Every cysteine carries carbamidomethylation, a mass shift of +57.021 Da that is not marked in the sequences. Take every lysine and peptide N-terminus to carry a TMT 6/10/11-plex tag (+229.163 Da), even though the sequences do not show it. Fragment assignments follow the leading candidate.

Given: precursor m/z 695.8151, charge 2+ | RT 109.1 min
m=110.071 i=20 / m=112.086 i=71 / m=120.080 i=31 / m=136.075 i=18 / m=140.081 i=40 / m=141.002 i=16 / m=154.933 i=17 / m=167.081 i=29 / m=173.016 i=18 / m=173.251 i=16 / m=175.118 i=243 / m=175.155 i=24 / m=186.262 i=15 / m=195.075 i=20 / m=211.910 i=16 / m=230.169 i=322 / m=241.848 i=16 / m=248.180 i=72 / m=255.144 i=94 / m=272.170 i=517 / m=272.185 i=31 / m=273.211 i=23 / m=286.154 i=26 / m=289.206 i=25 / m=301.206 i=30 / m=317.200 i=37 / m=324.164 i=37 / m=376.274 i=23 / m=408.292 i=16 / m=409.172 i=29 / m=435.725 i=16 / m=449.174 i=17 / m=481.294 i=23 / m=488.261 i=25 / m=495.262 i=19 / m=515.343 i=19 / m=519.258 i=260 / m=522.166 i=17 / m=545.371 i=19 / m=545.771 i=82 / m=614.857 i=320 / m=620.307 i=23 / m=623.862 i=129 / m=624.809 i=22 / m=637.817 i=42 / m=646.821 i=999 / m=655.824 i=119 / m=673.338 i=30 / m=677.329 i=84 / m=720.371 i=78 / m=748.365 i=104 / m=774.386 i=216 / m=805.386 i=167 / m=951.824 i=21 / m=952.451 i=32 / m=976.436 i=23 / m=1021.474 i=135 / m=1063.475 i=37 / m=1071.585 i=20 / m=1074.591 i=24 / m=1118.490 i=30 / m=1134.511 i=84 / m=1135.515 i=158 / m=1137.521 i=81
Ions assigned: 175.118 = y1+, 272.170 = y2+, 317.200 = b1+, 519.258 = b3+, 620.307 = b4+, 677.329 = b5+, 748.365 = b6+, 805.386 = b7+, 952.451 = b8+, 255.144 = y2-NH3+, 488.261 = y4-H3PO4+, 673.338 = y7-H3PO4+, 774.386 = y8-H3PO4+, 976.436 = y10-H3PO4+, 1021.474 = b9-H3PO4+, 289.206 = a1+, 720.371 = a6+, 646.821 = p-H3PO4++, 112.086 = R-NH3 immonium, 120.080 = F immonium, 230.169 = whole tag
Possible peptides:
* SSDTGAGFS(ph)PR (99%)
Chemical formula: C52[13C]4H89N15[15N]O23P
Precursor mass error: +2.0 ppm
Matched intensity: 66%
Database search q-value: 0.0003
Neutral mass: 1389.616 Da
Order taken from the database: S2-D3

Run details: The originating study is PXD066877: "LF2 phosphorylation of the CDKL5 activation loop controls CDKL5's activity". The sample originates from Chlamydomonas reinhardtii. Sample conditions: method: TMT 6-plex, Q Exactive Plus. The sample was digested using trypsin. For these spectra the fragmentation method was HCD.